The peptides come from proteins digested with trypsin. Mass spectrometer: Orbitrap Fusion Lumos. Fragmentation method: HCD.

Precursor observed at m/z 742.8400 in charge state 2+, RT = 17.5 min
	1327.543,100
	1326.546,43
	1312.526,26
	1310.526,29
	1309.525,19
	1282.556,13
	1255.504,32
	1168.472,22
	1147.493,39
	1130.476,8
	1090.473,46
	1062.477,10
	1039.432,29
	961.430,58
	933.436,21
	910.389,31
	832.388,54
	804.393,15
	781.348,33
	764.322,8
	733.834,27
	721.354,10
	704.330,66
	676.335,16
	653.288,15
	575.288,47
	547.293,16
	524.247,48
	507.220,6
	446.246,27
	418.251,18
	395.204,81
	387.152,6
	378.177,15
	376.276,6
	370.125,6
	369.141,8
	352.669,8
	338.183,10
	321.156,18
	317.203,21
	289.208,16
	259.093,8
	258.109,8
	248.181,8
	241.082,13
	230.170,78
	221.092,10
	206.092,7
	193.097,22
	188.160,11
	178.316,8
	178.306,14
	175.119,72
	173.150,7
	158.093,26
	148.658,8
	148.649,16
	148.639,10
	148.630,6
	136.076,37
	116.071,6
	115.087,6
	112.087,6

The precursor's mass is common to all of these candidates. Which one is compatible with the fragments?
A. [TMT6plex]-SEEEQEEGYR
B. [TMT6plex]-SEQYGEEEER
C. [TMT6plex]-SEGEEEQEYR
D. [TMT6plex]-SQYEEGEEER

Candidate A.

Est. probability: 99%
Fragment matches: 175.119 y1 | 338.183 y2 | 395.204 y3 | 524.247 y4 | 653.288 y5 | 781.348 y6 | 910.389 y7 | 1039.432 y8 | 1168.472 y9 | 317.203 b1 | 446.246 b2 | 575.288 b3 | 704.330 b4 | 832.388 b5 | 961.430 b6 | 1090.473 b7 | 1147.493 b8 | 158.093 y1-NH3 | 321.156 y2-NH3 | 378.177 y3-NH3 | 507.220 y4-NH3 | 764.322 y6-NH3 | 1130.476 b8-NH3 | 289.208 a1 | 418.251 a2 | 547.293 a3 | 676.335 a4 | 804.393 a5 | 933.436 a6 | 1062.477 a7 | 733.834 precursor-H2O++ | 193.097 GY-CO internal | 221.092 GY internal | 241.082 EE-H2O internal | 258.109 EQ internal | 259.093 EE internal | 369.141 EEQ-H2O internal | 387.152 EEQ internal | 112.087 imm R-NH3 | 136.076 imm Y | 230.170 intact tag